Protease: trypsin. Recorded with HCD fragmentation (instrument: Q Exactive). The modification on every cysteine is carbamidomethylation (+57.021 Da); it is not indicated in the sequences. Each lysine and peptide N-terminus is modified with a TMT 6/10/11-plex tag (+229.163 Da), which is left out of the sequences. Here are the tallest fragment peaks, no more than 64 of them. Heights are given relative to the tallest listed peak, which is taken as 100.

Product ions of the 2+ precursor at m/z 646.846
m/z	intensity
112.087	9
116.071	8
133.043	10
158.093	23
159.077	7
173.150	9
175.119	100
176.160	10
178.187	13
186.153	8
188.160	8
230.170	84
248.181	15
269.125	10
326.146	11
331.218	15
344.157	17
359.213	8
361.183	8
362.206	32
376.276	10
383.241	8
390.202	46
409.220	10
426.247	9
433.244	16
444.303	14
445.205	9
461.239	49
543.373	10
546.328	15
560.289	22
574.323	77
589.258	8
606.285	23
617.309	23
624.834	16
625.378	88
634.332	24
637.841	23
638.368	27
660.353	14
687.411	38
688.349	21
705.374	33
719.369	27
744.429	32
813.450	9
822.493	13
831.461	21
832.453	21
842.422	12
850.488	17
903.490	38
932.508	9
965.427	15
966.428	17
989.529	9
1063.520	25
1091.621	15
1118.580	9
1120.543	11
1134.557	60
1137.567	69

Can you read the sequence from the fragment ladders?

Converting the precursor at m/z 646.846 (2+) to neutral mass gives 1291.677 Da.

y ladder from the C-terminus, baseline water + proton = 19.018:
y1 175.119: +156.101 = R
y? 361.183: +186.064 = possibly W, or A + D, or E + G (order not shown)
y? 606.285: +245.102 = possibly M + N (order not shown)
y? 719.369: +113.084 = L/I
y? 832.453: +113.084 = L/I
y? 903.490: +71.037 = A
Remainder from the last y ion to MH+: 389.19 = C(+57.02) with the terminal +229.16

Stepping through the b ions from the N-terminus, beginning from a proton (1.007):
b1 390.202: +389.195 = C(+57.02) with the terminal +229.16
b2 461.239: +71.037 = A
b3 574.323: +113.084 = L/I
b4 687.411: +113.088 = L/I
b5 744.429: +57.018 = G
b6 831.461: +87.032 = S
b7 932.508: +101.047 = T
b8 989.529: +57.021 = G
b9 1118.580: +129.051 = E
Gap from the last b ion to MH+ - H2O: 156.09 = R

So the match is CALLGSTGER, and its mass works out to 1291.676 Da. The ladders do not distinguish L from I.

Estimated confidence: almost certain
Matched peaks: 175.119: y1, 361.183: y3, 606.285: y6, 719.369: y7, 832.453: y8, 903.490: y9, 390.202: b1, 461.239: b2, 574.323: b3, 687.411: b4, 744.429: b5, 831.461: b6, 932.508: b7, 989.529: b8, 1118.580: b9, 158.093: y1-NH3, 344.157: y3-NH3, 445.205: y4-NH3, 589.258: y6-NH3, 813.450: b6-H2O, 362.206: a1, 433.244: a2, 546.328: a3, 637.841: parent-H2O(2+), 159.077: TG internal, 112.087: immonium R-NH3, 133.043: immonium C(cam), 230.170: intact tag